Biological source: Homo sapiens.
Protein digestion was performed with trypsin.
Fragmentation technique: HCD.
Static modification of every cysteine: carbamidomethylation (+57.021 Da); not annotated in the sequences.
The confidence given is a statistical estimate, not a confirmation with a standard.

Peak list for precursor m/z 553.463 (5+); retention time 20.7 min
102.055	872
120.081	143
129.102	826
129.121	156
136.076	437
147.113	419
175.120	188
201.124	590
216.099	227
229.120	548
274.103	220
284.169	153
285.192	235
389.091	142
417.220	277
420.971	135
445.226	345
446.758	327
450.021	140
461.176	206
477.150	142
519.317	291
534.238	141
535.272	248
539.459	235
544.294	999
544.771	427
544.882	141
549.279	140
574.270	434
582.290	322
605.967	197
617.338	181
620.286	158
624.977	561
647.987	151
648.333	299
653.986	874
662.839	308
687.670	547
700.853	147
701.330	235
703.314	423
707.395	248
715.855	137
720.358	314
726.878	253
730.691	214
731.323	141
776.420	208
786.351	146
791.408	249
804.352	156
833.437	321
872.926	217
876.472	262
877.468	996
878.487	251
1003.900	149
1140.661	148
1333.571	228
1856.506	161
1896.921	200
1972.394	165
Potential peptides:
- KGVCEETSGAYEKTDTDGKFLYHK | 99%
PTMs: only the fixed ones | Formula: C120H183N31O42S | Theoretical neutral mass: 2762.2858 Da | Intensity explained: 48% | Cleavages seen: 15 of 23 | Measured neutral mass: 2762.279 Da | Residues the ladder does not order: K1-V3, T14-D17, G18-K19, F20-Y22
Assigned peaks: [(147.113, "y1 +K"), (284.169, "y2 +H"), (707.395, "y5 +FLY"), (446.758, "y7^2 +GK"), (662.839, "y11^2"), (726.878, "y12^2 +K"), (791.408, "y13^2 +E"), (872.926, "y14^2 +Y"), (582.290, "y14^3"), (605.967, "y15^3 +A"), (624.977, "y16^3 +G"), (653.986, "y17^3 +S"), (687.670, "y18^3 +T"), (730.691, "y19^3 +E"), (285.192, "b3 +KGV"), (445.226, "b4 +C"), (574.270, "b5 +E"), (703.314, "b6 +E"), (804.352, "b7 +T"), (129.102, "y1-18"), (786.351, "b7-18"), (216.099, "internal SGA"), (274.103, "internal TDG"), (102.055, "imm(E)"), (120.081, "imm(F)"), (136.076, "imm(Y)")]